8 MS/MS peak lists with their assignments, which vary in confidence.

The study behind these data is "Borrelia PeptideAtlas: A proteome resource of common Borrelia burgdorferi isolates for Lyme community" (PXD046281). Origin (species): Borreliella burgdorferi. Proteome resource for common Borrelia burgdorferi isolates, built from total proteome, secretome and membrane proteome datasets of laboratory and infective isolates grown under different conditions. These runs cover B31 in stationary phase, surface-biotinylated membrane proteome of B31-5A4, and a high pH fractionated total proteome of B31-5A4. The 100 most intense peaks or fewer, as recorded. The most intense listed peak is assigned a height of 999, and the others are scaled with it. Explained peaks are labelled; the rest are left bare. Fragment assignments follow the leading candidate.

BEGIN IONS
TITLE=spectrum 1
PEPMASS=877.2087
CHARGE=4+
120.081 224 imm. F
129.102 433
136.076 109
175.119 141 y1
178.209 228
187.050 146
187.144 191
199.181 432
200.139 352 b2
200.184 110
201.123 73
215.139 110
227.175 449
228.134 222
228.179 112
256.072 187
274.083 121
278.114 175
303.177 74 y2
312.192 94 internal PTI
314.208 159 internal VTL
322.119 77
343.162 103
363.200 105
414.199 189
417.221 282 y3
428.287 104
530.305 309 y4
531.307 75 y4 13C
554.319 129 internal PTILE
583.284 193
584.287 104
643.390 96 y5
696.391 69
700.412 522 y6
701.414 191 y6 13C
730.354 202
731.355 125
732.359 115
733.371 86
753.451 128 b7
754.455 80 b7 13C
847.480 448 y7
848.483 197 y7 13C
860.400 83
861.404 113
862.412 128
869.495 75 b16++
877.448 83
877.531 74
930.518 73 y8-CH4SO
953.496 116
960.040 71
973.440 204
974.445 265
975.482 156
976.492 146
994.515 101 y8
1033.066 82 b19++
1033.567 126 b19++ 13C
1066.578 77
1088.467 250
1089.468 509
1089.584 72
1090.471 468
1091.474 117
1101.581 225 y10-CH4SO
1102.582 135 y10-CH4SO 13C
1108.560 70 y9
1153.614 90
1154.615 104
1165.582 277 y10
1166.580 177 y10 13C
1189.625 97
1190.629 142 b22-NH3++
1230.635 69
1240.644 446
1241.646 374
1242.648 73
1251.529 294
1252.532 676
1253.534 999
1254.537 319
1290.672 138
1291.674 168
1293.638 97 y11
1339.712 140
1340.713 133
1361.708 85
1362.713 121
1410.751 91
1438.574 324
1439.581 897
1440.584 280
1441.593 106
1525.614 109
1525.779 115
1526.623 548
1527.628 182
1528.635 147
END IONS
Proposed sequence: AKPTILEPIM(ox)KVTLEGPTEFQGNM(ox)FGLLNQR via the M+1 peak
Match probability: 0.75
Other possibilities: AKPTILEPIM(ox)KVTLEGPTEFQ(deam)GNM(ox)FGLLNQR 0.25
The 1 Da shift has two readings: isotope or deamidation.

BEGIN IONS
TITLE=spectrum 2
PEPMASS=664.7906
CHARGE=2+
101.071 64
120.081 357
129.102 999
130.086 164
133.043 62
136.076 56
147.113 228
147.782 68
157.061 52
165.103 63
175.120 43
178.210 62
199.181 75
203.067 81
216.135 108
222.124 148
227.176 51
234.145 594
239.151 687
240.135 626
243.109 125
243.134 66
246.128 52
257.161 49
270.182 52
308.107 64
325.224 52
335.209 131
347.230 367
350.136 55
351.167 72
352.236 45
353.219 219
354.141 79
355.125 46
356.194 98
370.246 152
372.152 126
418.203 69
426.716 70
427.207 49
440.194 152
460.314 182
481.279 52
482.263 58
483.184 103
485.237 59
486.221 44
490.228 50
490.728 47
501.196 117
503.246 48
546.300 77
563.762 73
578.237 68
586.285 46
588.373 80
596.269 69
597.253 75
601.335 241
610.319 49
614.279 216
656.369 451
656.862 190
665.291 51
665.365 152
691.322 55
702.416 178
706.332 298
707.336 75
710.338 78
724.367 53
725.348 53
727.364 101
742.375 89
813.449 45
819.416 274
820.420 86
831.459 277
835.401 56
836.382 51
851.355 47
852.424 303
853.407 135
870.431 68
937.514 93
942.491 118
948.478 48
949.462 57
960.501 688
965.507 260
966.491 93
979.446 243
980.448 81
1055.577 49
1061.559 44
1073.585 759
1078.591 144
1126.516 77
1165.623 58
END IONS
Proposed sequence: no confident match

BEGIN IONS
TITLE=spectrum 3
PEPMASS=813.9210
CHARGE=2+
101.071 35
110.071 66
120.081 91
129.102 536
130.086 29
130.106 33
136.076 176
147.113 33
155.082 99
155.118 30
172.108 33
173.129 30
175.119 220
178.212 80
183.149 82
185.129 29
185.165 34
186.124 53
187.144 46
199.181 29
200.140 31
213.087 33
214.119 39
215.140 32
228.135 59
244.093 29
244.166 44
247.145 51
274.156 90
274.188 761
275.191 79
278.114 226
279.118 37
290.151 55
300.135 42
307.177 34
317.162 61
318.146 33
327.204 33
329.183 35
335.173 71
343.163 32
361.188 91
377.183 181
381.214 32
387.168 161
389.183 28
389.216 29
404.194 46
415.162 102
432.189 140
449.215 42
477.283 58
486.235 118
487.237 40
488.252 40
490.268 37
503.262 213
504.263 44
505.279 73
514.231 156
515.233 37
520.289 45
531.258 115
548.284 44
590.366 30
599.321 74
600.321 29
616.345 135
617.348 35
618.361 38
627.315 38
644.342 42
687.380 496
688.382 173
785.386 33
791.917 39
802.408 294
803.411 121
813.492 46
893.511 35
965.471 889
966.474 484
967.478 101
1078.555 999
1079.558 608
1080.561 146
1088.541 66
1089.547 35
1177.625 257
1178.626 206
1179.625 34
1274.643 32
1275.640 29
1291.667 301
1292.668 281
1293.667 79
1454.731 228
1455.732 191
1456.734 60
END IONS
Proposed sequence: no peptide assigned

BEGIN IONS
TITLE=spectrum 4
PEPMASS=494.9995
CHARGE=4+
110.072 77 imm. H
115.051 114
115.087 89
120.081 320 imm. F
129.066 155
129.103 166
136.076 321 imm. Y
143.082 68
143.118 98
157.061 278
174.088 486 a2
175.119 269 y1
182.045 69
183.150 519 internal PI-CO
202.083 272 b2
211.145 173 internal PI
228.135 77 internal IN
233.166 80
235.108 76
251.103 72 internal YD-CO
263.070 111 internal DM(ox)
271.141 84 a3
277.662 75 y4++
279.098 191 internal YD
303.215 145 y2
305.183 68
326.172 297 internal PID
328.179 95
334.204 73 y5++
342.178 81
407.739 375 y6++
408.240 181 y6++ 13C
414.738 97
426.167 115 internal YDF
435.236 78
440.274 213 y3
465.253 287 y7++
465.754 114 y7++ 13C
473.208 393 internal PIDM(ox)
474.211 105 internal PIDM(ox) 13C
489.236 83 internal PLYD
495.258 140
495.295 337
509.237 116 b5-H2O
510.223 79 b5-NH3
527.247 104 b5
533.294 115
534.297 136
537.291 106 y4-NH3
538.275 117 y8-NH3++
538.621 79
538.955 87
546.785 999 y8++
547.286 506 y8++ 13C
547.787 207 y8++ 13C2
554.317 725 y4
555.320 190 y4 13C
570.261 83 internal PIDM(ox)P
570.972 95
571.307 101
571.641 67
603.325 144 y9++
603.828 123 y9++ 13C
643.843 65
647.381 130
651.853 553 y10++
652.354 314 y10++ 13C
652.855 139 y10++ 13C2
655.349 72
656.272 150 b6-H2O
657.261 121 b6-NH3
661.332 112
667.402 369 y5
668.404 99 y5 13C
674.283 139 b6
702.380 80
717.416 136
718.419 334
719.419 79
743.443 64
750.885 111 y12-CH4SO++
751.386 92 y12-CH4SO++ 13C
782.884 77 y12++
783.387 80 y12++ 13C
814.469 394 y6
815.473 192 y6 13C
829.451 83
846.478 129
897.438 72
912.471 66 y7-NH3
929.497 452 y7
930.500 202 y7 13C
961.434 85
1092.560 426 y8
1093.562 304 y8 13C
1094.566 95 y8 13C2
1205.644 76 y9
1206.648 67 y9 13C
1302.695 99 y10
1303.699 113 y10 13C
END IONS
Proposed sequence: NSPIDM(ox)PLYDFINHKR via the M+1 peak
Match probability: 0.99

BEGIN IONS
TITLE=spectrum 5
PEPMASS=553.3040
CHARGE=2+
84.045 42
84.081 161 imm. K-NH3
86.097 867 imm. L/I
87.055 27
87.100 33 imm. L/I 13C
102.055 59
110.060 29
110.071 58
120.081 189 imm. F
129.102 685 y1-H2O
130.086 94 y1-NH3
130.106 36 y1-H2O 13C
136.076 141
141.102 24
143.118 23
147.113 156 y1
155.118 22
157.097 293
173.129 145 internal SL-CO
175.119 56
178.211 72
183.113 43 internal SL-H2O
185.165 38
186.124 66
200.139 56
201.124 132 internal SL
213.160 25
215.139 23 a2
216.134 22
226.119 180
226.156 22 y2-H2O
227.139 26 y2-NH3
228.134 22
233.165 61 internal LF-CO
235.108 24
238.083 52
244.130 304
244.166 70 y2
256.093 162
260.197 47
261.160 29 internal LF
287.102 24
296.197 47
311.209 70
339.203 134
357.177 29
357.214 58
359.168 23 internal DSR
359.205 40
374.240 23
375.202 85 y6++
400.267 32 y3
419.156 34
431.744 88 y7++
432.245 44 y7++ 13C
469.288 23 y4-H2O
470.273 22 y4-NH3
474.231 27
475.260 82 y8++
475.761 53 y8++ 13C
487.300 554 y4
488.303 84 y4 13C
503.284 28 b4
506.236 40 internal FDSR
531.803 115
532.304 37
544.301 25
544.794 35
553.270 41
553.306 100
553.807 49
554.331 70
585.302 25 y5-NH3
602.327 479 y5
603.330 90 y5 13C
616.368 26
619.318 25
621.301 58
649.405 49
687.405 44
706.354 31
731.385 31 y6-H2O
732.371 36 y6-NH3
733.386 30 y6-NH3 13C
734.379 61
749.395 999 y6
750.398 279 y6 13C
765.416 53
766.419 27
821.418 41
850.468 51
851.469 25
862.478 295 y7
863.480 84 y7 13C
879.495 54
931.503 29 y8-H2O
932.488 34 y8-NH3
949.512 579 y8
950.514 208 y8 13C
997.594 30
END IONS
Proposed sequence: (ac)-LSLFDSRPK via the M+1 peak
Match probability: 0.90

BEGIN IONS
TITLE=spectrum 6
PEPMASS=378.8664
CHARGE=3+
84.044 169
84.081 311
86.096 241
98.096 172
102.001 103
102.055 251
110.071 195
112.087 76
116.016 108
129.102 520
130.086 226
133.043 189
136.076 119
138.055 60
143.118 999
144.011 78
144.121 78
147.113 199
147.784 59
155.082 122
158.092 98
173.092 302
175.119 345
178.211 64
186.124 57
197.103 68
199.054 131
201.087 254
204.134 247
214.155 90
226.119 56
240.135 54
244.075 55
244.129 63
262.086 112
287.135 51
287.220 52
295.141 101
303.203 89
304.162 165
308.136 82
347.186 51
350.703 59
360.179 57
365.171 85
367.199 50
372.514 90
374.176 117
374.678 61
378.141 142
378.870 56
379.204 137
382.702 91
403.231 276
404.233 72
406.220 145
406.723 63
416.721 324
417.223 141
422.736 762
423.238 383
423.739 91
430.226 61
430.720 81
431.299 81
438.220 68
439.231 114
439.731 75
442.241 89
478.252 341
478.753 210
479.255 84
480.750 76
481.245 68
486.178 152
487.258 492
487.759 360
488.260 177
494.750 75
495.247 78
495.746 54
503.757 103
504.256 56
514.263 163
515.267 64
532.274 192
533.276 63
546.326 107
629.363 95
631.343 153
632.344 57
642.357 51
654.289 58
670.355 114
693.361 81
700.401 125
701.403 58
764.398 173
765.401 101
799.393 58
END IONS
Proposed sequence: no peptide assigned

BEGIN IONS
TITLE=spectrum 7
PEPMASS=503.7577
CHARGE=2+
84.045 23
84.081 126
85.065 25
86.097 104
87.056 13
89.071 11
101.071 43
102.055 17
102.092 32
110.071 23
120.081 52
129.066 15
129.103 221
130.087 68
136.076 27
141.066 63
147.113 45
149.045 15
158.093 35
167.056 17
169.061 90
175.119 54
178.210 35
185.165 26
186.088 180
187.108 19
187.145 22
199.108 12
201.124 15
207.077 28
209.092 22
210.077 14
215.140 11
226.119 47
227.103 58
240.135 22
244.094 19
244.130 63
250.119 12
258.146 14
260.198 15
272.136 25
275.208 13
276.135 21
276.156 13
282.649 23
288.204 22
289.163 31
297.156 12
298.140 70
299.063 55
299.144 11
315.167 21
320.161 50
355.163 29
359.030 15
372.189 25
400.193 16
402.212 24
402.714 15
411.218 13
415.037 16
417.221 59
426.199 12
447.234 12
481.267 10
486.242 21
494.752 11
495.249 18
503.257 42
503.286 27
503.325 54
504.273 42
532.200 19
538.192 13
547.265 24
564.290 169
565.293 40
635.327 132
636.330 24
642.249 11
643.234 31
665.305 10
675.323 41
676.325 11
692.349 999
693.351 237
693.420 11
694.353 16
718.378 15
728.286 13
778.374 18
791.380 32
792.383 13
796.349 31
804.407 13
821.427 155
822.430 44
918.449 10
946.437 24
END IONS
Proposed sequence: none found

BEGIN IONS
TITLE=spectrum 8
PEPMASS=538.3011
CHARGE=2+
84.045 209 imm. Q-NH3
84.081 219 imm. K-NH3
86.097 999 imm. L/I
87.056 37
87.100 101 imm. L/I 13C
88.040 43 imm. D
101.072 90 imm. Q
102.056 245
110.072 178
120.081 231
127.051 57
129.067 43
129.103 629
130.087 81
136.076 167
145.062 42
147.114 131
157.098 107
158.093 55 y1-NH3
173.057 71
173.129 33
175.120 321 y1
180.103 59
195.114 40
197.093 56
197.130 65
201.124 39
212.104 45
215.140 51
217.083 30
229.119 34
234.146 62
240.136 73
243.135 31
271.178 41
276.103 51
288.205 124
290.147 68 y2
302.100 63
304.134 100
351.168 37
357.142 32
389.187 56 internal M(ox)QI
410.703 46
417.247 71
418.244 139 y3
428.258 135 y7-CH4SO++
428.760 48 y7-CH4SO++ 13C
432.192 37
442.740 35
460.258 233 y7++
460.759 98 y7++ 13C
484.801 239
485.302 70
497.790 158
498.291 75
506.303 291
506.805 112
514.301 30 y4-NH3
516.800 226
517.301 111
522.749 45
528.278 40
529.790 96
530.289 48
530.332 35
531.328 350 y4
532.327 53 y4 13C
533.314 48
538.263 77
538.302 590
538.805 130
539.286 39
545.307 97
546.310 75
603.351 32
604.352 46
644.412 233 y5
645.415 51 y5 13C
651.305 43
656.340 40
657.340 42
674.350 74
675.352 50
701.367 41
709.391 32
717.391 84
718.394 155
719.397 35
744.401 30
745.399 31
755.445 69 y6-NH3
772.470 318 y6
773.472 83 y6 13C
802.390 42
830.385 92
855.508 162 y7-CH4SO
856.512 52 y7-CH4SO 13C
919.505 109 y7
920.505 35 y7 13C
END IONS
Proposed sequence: (ac)-IM(ox)QILKDR via the M+1 peak
Match probability: 0.90